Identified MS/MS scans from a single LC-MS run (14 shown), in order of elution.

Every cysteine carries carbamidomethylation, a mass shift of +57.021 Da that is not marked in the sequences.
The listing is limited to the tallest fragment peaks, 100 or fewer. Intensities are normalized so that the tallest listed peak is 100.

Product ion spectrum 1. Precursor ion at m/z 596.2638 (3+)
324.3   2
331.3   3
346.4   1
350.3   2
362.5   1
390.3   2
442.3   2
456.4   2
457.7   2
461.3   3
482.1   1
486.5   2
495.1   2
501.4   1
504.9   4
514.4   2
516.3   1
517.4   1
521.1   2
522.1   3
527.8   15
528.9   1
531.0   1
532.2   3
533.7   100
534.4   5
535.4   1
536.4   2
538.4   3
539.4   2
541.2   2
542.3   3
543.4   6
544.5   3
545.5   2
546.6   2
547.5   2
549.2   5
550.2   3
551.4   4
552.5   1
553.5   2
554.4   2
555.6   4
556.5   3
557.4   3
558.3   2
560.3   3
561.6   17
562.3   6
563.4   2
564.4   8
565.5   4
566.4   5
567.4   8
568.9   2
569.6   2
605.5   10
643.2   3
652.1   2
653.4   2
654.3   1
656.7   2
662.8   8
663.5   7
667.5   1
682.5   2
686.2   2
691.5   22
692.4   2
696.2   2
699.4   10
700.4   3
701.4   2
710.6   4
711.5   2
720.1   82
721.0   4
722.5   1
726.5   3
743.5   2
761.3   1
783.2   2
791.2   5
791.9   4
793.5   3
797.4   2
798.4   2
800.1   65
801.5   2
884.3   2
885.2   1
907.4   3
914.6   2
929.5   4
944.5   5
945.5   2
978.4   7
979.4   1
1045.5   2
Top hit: STCGGDSGGPLVTHDGNR, 99%
Peak annotations:
y9 2+: 504.9
y16-H2O 3+: 527.8
y10 2+ or y16 3+: 533.7
y11 2+ or y17-H2O 3+: 561.6
y17 3+: 567.4
y12 2+: 605.5
y13 2+: 662.8
y14 2+: 691.5
y6: 699.4
y6 M+1: 700.4
y15 2+: 720.1
y7: 798.4
y16 2+: 800.1

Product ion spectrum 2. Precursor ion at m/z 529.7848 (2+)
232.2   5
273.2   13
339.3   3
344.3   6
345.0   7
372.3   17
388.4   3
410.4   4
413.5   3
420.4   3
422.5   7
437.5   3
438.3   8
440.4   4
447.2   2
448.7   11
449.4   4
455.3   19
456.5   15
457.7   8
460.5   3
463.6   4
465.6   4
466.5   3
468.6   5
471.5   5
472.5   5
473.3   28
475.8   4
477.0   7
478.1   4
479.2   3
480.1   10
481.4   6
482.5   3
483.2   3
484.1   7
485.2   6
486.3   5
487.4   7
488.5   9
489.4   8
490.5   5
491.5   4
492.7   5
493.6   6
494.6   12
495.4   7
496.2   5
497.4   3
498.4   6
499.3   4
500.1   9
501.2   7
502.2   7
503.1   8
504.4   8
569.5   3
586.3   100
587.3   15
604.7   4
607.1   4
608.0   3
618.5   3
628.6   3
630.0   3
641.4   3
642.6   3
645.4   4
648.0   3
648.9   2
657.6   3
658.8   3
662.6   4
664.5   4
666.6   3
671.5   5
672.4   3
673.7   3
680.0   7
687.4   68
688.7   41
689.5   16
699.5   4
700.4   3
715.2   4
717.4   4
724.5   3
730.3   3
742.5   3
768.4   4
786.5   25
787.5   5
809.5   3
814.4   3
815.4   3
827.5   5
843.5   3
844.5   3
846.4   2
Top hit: SGQVTPTGVGR, 99%
Peak annotations:
y2: 232.2
b3: 273.2
b4: 372.3
b5-H2O: 455.3
b5: 473.3
y5: 489.4
y6: 586.3
y6 M+1: 587.3
y7: 687.4
y8: 786.5
y8 M+1: 787.5
b9-H2O: 809.5
b9: 827.5

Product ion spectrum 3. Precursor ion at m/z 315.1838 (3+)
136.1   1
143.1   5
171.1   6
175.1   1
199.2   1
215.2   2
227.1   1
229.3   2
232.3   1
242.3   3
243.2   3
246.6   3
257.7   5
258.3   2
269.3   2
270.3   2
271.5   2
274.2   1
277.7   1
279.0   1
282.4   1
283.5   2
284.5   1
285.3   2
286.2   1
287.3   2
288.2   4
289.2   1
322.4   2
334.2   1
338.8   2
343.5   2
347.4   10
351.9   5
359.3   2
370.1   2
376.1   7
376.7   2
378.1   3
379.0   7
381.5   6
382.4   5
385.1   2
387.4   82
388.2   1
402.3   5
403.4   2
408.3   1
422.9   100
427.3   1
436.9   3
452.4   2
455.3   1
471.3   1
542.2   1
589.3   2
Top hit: VAALHAFSK, 98%
Peak annotations:
b2: 171.1
b3: 242.3
y6 2+: 351.9
y3: 381.5
y7 2+: 387.4
y8 2+: 422.9
y4: 452.4
y5: 589.3

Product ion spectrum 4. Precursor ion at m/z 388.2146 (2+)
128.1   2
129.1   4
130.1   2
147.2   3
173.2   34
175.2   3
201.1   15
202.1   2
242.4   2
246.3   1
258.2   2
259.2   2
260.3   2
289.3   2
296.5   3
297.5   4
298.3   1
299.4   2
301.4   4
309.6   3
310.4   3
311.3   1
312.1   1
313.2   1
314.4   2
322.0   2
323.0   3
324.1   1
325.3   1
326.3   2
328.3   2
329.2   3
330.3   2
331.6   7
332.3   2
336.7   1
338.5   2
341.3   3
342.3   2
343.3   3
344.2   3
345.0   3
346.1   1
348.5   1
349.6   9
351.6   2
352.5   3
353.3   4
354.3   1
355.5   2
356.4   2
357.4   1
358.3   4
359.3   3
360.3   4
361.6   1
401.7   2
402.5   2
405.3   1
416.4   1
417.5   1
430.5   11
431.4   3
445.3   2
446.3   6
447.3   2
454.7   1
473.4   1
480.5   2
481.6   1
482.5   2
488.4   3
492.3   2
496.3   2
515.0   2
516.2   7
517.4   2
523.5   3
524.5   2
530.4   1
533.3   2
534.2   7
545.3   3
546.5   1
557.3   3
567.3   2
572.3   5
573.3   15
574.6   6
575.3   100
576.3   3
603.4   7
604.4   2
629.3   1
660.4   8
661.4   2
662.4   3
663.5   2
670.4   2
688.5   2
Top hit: SIEDAIK, 99%
Peak annotations:
y1-H2O: 129.1
y1: 147.2
a2: 173.2
b2: 201.1
y2: 260.3
b4: 445.3
y4: 446.3
y4 M+1: 447.3
b5: 516.2
b5 M+1: 517.4
y5-H2O: 557.3
y5: 575.3
y5 M+1: 576.3
y6-H2O: 670.4

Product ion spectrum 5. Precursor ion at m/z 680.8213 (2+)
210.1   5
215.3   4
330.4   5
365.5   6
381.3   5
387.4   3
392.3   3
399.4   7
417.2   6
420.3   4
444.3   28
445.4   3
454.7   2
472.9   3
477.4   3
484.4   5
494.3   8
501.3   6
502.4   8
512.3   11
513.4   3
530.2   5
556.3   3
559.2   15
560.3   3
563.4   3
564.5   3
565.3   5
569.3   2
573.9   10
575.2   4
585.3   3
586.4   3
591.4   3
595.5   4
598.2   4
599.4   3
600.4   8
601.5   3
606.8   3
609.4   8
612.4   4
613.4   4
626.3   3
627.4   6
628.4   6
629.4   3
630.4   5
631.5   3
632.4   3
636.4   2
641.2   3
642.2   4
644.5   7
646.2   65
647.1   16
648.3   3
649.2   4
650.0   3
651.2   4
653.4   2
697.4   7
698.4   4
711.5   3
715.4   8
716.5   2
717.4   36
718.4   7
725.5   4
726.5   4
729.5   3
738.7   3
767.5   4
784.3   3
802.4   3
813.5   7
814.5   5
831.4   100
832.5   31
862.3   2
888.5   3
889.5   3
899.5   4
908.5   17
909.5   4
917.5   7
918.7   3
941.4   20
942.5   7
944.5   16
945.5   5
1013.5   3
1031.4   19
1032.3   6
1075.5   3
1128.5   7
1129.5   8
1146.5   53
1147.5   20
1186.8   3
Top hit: TLDSINASDGPDR, 99%
Peak annotations:
b4: 417.2
y4: 444.3
y4 M+1: 445.4
a5: 502.4
b5-H2O: 512.3
b5-H2O M+1: 513.4
y5: 559.2
y5 M+1: 560.3
y11 2+: 573.9
b6-H2O: 626.3
b6-NH3: 627.4
y6-H2O: 628.4
y6-H2O M+1: 629.4
b6: 644.5
y6: 646.2
y6 M+1: 647.1
b7-H2O: 697.4
b7: 715.4
b7 M+1: 716.5
y7: 717.4
y7 M+1: 718.4
b8: 802.4
y8: 831.4
y8 M+1: 832.5
b9-H2O: 899.5
b9: 917.5
y9: 944.5
y9 M+1: 945.5
y10-H2O: 1013.5
y10: 1031.4
y10 M+1: 1032.3
y11-NH3: 1129.5
y11: 1146.5
y11 M+1: 1147.5

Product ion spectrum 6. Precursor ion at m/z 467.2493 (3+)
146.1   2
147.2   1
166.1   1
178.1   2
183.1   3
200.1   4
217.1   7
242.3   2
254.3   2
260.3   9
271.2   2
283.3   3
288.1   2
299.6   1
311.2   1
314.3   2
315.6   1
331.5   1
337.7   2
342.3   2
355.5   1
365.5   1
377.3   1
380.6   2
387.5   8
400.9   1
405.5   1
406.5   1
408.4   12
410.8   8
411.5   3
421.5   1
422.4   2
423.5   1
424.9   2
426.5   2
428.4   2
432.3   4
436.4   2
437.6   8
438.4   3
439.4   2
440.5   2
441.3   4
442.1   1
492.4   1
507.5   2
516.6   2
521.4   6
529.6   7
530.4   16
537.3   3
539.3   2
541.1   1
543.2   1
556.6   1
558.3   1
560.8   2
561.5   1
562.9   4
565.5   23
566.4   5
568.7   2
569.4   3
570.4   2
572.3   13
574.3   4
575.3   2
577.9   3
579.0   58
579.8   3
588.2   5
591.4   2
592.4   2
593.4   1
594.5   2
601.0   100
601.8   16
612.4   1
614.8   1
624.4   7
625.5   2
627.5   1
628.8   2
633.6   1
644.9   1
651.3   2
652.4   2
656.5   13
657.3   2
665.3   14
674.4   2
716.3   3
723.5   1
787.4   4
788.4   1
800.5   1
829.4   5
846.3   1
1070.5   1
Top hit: AQAAGLDVHYQVK, 99%
Peak annotations:
b2-NH3: 183.1
b2: 200.1
y6 2+: 387.5
b9 2+: 432.3
y12-H2O 3+: 437.6
y4: 537.3
y10 2+: 565.5
b11 2+: 577.9
y11 2+: 601.0
y12 2+: 665.3

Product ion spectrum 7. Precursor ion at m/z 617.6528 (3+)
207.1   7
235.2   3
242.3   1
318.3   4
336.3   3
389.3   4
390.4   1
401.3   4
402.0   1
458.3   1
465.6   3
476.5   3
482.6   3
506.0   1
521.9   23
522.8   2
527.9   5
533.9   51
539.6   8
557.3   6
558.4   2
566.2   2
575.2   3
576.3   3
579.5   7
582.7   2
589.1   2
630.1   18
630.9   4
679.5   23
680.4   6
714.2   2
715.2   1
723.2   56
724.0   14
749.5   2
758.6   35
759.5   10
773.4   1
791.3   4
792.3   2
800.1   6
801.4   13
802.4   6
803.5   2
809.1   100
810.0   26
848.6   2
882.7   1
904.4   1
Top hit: SFTASVTDLKPQHTYR, 99%
Peak annotations:
a2: 207.1
b2: 235.2
b3: 336.3
y6 2+: 401.3
y8 2+: 521.9
y14 3+: 539.6
b6-H2O: 575.2
y9 2+: 579.5
y10 2+: 630.1
y11 2+: 679.5
y12 2+: 723.2
y13 2+: 758.6
b8-H2O: 791.3
b8-H2O M+1: 792.3
y6: 801.4
y6 M+1: 802.4
y14 2+: 809.1

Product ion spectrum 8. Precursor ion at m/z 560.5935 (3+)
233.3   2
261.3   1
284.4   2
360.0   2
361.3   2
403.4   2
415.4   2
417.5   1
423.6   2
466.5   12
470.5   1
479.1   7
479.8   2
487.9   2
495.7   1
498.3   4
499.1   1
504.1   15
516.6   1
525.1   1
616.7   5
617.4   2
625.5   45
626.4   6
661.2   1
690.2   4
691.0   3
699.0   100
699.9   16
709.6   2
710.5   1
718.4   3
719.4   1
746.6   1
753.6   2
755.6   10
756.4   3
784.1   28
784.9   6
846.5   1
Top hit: LGIFCDQQGYHADR, 99%
Peak annotations:
a4: 403.4
y11 3+: 466.5
y8 2+: 487.9
y4: 498.3
y4 M+1: 499.1
y12 3+: 504.1
y10 2+: 625.5
y11 2+: 699.0
y6: 718.4
y6 M+1: 719.4
y12 2+: 755.6
y13 2+: 784.1

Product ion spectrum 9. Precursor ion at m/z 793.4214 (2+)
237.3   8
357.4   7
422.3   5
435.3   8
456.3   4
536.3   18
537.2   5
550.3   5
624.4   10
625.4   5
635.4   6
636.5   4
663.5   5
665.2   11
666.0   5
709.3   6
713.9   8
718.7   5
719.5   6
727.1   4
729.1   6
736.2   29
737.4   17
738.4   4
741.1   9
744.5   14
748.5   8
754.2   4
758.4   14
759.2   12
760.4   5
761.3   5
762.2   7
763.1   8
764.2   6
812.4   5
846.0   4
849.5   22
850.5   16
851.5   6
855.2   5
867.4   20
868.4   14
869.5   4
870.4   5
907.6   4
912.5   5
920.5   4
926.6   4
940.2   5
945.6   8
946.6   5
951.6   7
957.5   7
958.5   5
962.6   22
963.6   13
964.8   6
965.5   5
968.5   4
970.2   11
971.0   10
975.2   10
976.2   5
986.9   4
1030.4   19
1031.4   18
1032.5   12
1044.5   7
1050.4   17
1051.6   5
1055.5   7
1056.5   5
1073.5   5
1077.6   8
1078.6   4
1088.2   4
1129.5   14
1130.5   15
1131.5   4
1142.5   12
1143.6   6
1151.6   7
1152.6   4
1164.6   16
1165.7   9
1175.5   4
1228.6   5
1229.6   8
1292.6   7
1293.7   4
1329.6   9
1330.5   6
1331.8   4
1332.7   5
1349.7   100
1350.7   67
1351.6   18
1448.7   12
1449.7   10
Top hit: HVGQSDILTVTPYR, 99%
Peak annotations:
b4: 422.3
y3: 435.3
y4: 536.3
y4 M+1: 537.2
b6: 624.4
b6 M+1: 625.4
y5: 635.4
a7: 709.3
y6: 736.2
y7: 849.5
b8: 850.5
b8 M+1: 851.5
y8-NH3: 945.6
y8-NH3 M+1: 946.6
y8: 962.6
y8 M+1: 963.6
b10: 1050.4
b10 M+1: 1051.6
y9: 1077.6
y9 M+1: 1078.6
b11: 1151.6
b11 M+1: 1152.6
y10: 1164.6
y10 M+1: 1165.7
y11: 1292.6
y11 M+1: 1293.7
y12-NH3: 1332.7
y12: 1349.7
y12 M+1: 1350.7
y13: 1448.7
y13 M+1: 1449.7

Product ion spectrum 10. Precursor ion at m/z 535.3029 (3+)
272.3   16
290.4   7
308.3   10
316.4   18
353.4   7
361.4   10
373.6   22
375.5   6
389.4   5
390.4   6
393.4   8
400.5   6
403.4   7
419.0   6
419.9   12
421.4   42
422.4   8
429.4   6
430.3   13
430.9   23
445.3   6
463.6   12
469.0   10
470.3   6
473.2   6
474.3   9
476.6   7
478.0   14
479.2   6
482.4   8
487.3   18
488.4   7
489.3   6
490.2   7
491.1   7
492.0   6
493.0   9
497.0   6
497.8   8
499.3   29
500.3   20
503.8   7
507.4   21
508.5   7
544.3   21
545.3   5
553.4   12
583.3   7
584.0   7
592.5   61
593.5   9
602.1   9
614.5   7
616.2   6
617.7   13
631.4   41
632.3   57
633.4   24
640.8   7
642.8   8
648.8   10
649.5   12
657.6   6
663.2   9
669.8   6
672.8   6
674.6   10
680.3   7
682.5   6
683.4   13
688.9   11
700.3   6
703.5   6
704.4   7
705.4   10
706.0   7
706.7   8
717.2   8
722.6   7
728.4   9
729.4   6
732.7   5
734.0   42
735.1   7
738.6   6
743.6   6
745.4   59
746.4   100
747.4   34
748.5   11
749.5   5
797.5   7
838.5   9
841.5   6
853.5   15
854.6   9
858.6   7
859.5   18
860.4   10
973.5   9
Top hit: HGLIPNLLDSGSKPR, 99%
Peak annotations:
y2: 272.3
b3: 308.3
y7 2+ or b7 2+: 373.6
y5: 544.3
y5 M+1: 545.3
y11 2+: 592.5
y6: 631.4
b6: 632.3
b6 M+1: 633.4
y12 2+: 648.8
y13 2+: 705.4
y7-H2O or b7-NH3: 728.4
y14 2+: 734.0
b7: 745.4
y7: 746.4
y7 M+1: 747.4
b8: 858.6
y8: 859.5
y8 M+1: 860.4
b9: 973.5

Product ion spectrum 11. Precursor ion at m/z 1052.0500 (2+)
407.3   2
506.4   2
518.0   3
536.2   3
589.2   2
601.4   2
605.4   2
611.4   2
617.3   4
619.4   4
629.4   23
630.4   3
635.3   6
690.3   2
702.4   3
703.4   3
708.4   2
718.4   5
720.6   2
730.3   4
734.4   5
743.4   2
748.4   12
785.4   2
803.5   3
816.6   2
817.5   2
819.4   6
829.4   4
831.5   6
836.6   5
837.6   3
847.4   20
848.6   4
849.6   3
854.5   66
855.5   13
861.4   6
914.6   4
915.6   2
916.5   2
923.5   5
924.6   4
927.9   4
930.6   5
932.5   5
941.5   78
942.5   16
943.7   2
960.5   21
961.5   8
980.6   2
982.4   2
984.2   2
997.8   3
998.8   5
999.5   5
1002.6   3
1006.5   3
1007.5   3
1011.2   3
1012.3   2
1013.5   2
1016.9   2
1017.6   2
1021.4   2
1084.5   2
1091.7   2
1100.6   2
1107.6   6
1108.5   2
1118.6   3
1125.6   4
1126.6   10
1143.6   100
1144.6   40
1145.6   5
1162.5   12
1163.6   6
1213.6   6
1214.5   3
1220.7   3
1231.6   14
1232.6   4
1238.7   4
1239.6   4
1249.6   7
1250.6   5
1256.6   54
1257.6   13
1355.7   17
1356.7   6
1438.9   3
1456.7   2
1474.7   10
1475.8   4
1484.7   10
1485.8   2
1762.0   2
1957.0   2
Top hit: VIEGGYEVITTSPQPNGTIK, 99%
Peak annotations:
b6-H2O: 601.4
y6-H2O: 611.4
y6: 629.4
y6 M+1: 630.4
b7-H2O: 730.3
b7: 748.4
a8: 819.4
b8-H2O: 829.4
b8: 847.4
b8 M+1: 848.6
y8: 854.5
y8 M+1: 855.5
y9-H2O: 923.5
y9-H2O M+1: 924.6
a9: 932.5
y9: 941.5
b9: 960.5
b9 M+1: 961.5
y19 2+: 1002.6
y11-H2O: 1125.6
y11-NH3: 1126.6
y11: 1143.6
y11 M+1: 1144.6
b11: 1162.5
b11 M+1: 1163.6
b12-H2O: 1231.6
b12-H2O M+1: 1232.6
y12-H2O: 1238.7
b12: 1249.6
b12 M+1: 1250.6
y12: 1256.6
y12 M+1: 1257.6
y13: 1355.7
y13 M+1: 1356.7
b14-H2O: 1456.7
b14: 1474.7
b14 M+1: 1475.8
y14: 1484.7
y14 M+1: 1485.8
y17: 1762.0
b19: 1957.0

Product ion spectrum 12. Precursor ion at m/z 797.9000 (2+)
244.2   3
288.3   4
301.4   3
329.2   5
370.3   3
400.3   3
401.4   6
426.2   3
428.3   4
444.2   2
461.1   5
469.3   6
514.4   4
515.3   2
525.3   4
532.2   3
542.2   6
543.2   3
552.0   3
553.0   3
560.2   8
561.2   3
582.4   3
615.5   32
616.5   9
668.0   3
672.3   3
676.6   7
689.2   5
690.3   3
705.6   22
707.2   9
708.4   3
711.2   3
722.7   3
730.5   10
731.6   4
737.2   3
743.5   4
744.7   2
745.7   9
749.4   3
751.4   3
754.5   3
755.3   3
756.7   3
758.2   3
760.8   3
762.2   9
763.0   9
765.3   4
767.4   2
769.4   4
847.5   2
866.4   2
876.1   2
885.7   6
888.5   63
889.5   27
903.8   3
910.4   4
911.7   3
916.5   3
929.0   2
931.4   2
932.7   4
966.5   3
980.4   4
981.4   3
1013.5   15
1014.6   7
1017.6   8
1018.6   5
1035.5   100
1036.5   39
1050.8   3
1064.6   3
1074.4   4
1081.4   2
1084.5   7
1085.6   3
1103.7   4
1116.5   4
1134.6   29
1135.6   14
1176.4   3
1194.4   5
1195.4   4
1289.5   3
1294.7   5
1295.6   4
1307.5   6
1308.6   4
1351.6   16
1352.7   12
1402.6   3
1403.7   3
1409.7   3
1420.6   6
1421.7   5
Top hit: DQGCVFTGDTLLIR, 99%
Peak annotations:
b2: 244.2
y2: 288.3
b4: 461.1
y4: 514.4
a5: 532.2
b5-H2O: 542.2
b5: 560.2
b5 M+1: 561.2
y5: 615.5
y5 M+1: 616.5
b6-H2O: 689.2
b6: 707.2
b6 M+1: 708.4
y6: 730.5
y6 M+1: 731.6
y7-H2O: 769.4
y8: 888.5
y8 M+1: 889.5
b9: 980.4
y9-H2O: 1017.6
y9: 1035.5
y9 M+1: 1036.5
b10: 1081.4
y10-H2O: 1116.5
y10: 1134.6
y10 M+1: 1135.6
b11-H2O: 1176.4
b11: 1194.4
b11 M+1: 1195.4
b12-H2O: 1289.5
y11: 1294.7
y11 M+1: 1295.6
b12: 1307.5
b12 M+1: 1308.6
y12: 1351.6
y12 M+1: 1352.7
b13-H2O: 1402.6
b13: 1420.6
b13 M+1: 1421.7

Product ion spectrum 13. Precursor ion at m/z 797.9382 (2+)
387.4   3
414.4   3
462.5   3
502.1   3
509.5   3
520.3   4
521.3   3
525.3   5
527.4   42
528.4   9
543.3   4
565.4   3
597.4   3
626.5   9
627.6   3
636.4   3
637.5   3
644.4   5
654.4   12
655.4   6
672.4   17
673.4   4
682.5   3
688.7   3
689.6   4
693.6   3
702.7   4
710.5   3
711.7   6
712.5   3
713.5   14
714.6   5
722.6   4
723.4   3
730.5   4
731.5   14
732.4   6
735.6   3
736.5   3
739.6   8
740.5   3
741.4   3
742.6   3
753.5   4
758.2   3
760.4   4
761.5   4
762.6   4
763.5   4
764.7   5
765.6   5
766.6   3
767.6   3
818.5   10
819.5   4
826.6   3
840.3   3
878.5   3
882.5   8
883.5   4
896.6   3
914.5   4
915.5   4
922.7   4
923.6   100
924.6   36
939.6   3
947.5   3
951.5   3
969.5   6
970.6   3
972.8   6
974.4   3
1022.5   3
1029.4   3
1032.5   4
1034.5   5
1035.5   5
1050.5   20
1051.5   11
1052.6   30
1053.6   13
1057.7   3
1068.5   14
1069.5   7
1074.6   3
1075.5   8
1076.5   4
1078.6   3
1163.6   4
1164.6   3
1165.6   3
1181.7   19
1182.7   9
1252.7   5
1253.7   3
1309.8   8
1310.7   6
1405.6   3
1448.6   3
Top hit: DGIGAEEPISVPGLLK, 99%
Peak annotations:
b6-H2O: 525.3
y5: 527.4
y5 M+1: 528.4
b6: 543.3
y6: 626.5
y6 M+1: 627.6
a7: 644.4
b7-H2O: 654.4
b7: 672.4
b7 M+1: 673.4
y7: 713.5
y7 M+1: 714.6
y15-H2O 2+: 731.5
y8: 826.6
b9: 882.5
b9 M+1: 883.5
y9: 923.6
y9 M+1: 924.6
b10-H2O: 951.5
b10: 969.5
b10 M+1: 970.6
b11-H2O: 1050.5
b11-H2O M+1: 1051.5
y10: 1052.6
y10 M+1: 1053.6
b11: 1068.5
b11 M+1: 1069.5
y11: 1181.7
y11 M+1: 1182.7
y12: 1252.7
y12 M+1: 1253.7
y13: 1309.8
y13 M+1: 1310.7

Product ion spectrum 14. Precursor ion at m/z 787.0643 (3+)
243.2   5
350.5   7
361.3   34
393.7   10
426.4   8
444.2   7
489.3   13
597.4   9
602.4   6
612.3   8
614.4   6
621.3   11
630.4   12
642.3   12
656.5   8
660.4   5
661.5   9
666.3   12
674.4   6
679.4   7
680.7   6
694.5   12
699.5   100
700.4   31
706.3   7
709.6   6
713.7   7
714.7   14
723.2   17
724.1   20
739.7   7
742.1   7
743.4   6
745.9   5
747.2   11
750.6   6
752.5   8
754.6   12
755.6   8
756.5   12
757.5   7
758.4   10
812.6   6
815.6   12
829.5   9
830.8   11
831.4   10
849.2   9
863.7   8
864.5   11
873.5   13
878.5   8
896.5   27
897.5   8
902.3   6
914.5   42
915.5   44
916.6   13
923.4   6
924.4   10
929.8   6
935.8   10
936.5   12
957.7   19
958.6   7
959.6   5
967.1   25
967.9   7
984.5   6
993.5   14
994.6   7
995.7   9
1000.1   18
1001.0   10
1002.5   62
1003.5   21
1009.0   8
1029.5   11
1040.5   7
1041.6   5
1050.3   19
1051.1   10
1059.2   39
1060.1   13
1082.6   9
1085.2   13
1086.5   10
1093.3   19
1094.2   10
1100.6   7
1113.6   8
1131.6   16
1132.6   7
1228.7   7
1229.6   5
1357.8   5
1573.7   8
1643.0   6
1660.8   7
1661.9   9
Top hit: LELASTSLVDAQESESPLQWR, 99%
Peak annotations:
b2: 243.2
y2: 361.3
y6 2+: 393.7
y3: 489.3
b6-H2O: 597.4
y4: 602.4
y10-H2O 2+: 621.3
y10 2+: 630.4
a7: 674.4
b13 2+: 679.4
y5: 699.5
y5 M+1: 700.4
b14 2+ or y12 2+: 723.2
b8: 815.6
y14 2+: 829.5
b9-H2O: 896.5
b9: 914.5
y7: 915.5
y7 M+1: 916.6
y16 2+: 923.4
y17 2+: 967.1
y8-H2O: 984.5
y18-H2O 2+: 993.5
b19 2+: 1000.1
y8: 1002.5
y8 M+1: 1003.5
b10: 1029.5
y19 2+: 1059.2
b11-H2O: 1082.6
b20 2+: 1093.3
b11: 1100.6
y9-H2O: 1113.6
y9: 1131.6
y9 M+1: 1132.6
b12: 1228.7
b12 M+1: 1229.6
b13: 1357.8
b15: 1573.7
b16: 1660.8
b16 M+1: 1661.9

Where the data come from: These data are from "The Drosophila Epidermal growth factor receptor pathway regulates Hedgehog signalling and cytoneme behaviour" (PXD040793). The sample comes from Drosophila melanogaster. Sample conditions: material: whole larvae; genotype: act-Gal4, Gal80ts > UAS-Ihog-RFP; treatment: RFP-Trap pull-down of Ihog-RFP; time: 18 h transgene expression; extract: RFP-Trap immunoprecipitate. For digestion, trypsin was used. Note that the data were acquired on LTQ Orbitrap Velos with CID fragmentation. MS2 resolution: low (0.5 m/z tolerance).